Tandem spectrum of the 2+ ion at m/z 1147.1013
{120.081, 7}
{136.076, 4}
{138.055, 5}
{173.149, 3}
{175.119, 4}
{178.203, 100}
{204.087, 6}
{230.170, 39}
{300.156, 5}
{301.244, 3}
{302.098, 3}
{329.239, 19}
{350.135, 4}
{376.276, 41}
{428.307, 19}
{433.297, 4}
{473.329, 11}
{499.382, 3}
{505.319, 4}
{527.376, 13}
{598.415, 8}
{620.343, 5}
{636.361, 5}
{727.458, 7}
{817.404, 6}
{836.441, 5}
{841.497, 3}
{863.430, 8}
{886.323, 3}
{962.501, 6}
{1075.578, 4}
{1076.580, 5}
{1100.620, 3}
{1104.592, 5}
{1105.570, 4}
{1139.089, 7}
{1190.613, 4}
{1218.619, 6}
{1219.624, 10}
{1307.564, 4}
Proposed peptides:
- [+229.1629]-VVVAENFDDIVNEEDK[+229.1629] (99%)
Modified residues: a TMT 6/10/11-plex tag on the N-terminus and a TMT 6/10/11-plex tag on K16
Molecular formula: C95[13C]8H163N21[15N]2O35
Precursor mass error: -0.5 ppm
Bonds covered: 12 of 15
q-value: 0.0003
From protein: Protein disulfide-isomerase A3 (Pdia3, P27773)
Location: 380-395
Protein's organism: Mus musculus
Order not shown by the fragments: F7-D8, N12-E13, E14-D15
Peak assignments:
{120.081, 7} immonium F
{136.076, 4} unknown
{138.055, 5} unknown
{173.149, 3} unknown
{175.119, 4} unknown
{178.203, 100} unknown
{204.087, 6} unknown
{230.170, 39} intact tag
{300.156, 5} VAE internal
{301.244, 3} a1
{302.098, 3} unknown
{329.239, 19} b1
{350.135, 4} unknown
{376.276, 41} y1
{428.307, 19} b2
{433.297, 4} unknown
{473.329, 11} unknown
{499.382, 3} a3
{505.319, 4} unknown
{527.376, 13} b3
{598.415, 8} b4
{620.343, 5} y3
{636.361, 5} unknown
{727.458, 7} b5
{817.404, 6} unknown
{836.441, 5} unknown
{841.497, 3} b6
{863.430, 8} y5
{886.323, 3} unknown
{962.501, 6} y6
{1075.578, 4} y7
{1076.580, 5} unknown
{1100.620, 3} unknown
{1104.592, 5} unknown
{1105.570, 4} unknown
{1139.089, 7} unknown
{1190.613, 4} y8
{1218.619, 6} b9
{1219.624, 10} unknown
{1307.564, 4} unknown

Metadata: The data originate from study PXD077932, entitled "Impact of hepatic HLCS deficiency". Taxonomy: Mus musculus. Recorded for this sample: run type: fraction series; material: liver; genotype: Hlcs floxed; time: 24 h fasted; tmt mix: eGFP-injected control and iCre-injected Hlcs liver knockout; fraction: 18. The digesting enzyme was trypsin. Fragmentation: HCD; instrument: Orbitrap Fusion Lumos.